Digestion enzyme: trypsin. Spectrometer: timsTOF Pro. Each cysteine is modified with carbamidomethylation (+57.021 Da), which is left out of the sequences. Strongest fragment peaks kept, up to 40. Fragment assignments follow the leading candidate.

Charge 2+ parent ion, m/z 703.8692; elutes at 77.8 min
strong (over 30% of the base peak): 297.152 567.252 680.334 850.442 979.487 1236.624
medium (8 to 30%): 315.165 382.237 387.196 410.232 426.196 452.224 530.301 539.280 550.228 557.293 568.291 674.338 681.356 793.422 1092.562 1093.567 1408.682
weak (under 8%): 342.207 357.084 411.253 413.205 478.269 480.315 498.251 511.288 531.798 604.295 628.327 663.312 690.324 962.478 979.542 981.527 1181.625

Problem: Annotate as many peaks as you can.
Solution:
452.224 → y3
567.252 → y4
680.334 → y5
793.422 → y6
850.442 → y7
979.487 → y8
1092.562 → y9
1236.624 → y11
315.165 → b4
557.293 → b6
550.228 → y4-NH3
663.312 → y5-NH3
297.152 → b4-H2O
539.280 → b6-H2O

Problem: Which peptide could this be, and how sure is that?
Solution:
#1 AVGSIEGLLDYNR (0.99)

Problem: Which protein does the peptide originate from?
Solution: Probable mitochondrial-processing peptidase subunit beta (qcr1, Q9P7X1), residues 435 to 447.